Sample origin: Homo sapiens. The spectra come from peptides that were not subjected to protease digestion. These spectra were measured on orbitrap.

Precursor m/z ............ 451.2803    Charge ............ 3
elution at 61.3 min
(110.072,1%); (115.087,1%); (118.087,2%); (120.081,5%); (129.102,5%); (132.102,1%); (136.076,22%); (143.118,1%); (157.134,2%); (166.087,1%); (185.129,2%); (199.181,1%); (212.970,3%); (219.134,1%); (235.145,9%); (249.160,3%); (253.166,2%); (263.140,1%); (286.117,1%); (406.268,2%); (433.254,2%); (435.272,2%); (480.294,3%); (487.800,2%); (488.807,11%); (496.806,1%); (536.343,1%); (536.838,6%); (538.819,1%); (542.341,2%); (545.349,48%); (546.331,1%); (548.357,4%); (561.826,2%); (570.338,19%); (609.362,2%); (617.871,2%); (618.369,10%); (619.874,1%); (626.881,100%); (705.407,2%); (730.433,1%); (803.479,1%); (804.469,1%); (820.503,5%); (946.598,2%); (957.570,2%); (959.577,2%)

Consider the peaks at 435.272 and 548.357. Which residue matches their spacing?
Observed 113.085, residue mass 113.084, matched to leucine or isoleucine (L/I).

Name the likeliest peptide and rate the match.
* VYIRGSKIRFL (confidence 0.99)

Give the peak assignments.
120.08 is imm F, 132.10 is y1, 136.08 is imm Y, 235.15 is a2, 263.14 is b2, 433.25 is internal YIR, 435.27 is y3, 480.29 is y8-NH3++, 488.81 is y8++, 536.34 is y9-H2O++, 536.84 is y9-NH3++, 545.35 is y9++, 548.36 is y4, 617.87 is y10-H2O++, 618.37 is y10-NH3++, 626.88 is y10++, 803.48 is y7-NH3, 804.47 is b7, 820.50 is y7, 959.58 is y8-NH3

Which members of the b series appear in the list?
b2 and b7.

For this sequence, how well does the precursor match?
Referenced to the computed m/z of 451.2785, the error is +4.0 ppm.

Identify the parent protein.
Small nuclear ribonucleoprotein Sm D3 (SNRPD3, P62318), residues 61 to 71.